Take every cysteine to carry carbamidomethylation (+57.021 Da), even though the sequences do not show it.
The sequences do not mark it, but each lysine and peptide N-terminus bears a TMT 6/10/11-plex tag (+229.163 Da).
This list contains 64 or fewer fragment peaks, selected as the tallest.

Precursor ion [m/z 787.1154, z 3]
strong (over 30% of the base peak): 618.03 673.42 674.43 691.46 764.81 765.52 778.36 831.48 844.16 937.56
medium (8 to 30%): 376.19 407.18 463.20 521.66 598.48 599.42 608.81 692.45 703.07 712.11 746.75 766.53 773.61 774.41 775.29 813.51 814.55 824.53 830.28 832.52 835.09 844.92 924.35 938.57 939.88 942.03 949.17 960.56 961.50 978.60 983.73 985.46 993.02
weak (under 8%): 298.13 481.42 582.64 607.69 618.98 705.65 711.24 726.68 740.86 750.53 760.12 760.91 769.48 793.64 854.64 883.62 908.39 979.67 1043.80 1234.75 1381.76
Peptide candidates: {"SLPAPELPEAFFGTPISK": 0.99}
Molecular formula: C106[13C]8H177N21[15N]2O30; Calculated mass: 2358.3241 Da; Cleavages seen: 11 of 17; Source protein: Protein ELYS (AHCTF1, Q8WYP5); Residues: 1092-1109; Neutral mass: 2358.324 Da; Specificity: one end was not made by the enzyme
Identified fragments: [(844.16, "b14++"), (673.42, "y4"), (691.46, "b11++"), (937.56, "b7"), (618.03, "b10++"), (764.81, "b12++"), (831.48, "y6"), (674.43, "y4 isotope"), (813.51, "y6-H2O"), (463.20, "y2"), (938.57, "b7 isotope"), (774.41, "y5"), (703.07, "y11-H2O++"), (376.19, "y1"), (960.56, "y7-H2O"), (598.48, "b4"), (712.11, "y11++"), (993.02, "b17++"), (608.81, "b10-H2O++"), (835.09, "b14-H2O++"), (961.50, "y7-H2O isotope"), (978.60, "y7"), (983.73, "b17-H2O++"), (832.52, "y6 isotope"), (814.55, "y6-H2O isotope"), (949.17, "b16++"), (824.53, "b6"), (1234.75, "b10"), (582.64, "b9++"), (883.62, "b15-H2O++"), (793.64, "b13++"), (1381.76, "b11"), (979.67, "y7 isotope")]

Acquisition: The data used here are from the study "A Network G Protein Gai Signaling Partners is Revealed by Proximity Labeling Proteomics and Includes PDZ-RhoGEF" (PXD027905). The specimen is from Homo sapiens. The peptides come from proteins digested with trypsin. The fragmentation method was CID, and the measurements were made on Orbitrap Fusion. The fragment scans are low resolution (about ±0.5 m/z).